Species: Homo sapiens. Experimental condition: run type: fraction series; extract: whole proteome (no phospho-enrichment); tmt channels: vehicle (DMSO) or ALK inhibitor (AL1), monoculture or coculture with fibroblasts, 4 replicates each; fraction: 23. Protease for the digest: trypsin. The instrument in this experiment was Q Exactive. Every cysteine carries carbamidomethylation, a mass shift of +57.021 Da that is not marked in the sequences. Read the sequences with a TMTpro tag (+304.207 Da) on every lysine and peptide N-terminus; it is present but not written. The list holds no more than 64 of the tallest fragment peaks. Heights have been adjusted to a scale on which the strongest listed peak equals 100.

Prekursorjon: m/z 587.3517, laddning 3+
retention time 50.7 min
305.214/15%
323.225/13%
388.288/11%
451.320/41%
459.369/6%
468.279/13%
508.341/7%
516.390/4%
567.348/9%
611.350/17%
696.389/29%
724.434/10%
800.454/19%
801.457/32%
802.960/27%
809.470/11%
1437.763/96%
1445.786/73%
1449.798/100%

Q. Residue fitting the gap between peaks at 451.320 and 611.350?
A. Gap 160.030: cysteine (C) with carbamidomethylation, residue mass 160.031.

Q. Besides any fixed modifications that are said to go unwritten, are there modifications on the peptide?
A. No, there is none to report.

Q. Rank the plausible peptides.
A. YVEIARLCK
ID confidence: very strong

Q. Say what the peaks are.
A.
tag ion: 305.214
y1: 451.320
b1: 468.279
b2: 567.348
y2: 611.350
b3: 696.389
y3: 724.434
b4: 809.470

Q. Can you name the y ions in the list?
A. y1, y2 and y3.